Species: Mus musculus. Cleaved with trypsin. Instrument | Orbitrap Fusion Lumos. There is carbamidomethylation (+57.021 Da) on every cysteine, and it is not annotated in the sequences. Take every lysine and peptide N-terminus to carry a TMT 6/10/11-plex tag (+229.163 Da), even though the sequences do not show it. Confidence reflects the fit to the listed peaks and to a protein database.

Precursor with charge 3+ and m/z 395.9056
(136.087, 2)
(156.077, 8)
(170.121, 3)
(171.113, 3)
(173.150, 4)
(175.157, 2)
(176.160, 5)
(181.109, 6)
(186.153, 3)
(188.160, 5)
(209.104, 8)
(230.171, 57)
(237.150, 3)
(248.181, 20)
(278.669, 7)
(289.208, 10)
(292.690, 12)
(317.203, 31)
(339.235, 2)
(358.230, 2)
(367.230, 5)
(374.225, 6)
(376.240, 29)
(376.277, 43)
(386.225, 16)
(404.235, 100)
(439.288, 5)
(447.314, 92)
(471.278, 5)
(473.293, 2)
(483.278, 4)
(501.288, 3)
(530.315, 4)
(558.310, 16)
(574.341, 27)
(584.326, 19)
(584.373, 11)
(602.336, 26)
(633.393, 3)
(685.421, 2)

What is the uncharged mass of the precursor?
Taking the proton mass 1.00728 off the m/z and then multiplying by 3 gives 1184.695 Da.

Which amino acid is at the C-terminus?
It is lysine (K).

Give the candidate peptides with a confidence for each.
SSPTHAK 0.99

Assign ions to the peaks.
* 181.11 = HA-28 internal
* 209.10 = HA internal
* 230.17 = cleaved tag
* 289.21 = a1
* 292.69 = y3^2
* 317.20 = b1
* 376.24 = a2
* 376.28 = y1
* 386.23 = b2-18
* 404.24 = b2
* 447.31 = y2
* 473.29 = a3
* 483.28 = b3-18
* 501.29 = b3
* 574.34 = a4
* 584.33 = b4-18
* 584.37 = y3
* 602.34 = b4
* 685.42 = y4

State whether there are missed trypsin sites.
No, none.

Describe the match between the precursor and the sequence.
From the calculated m/z, 395.9046, an error of +2.6 ppm follows.

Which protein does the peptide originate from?
Claudin-11 (Cldn11, Q60771), residues 197 to 203.

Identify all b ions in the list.
b1, b2, b3 and b4.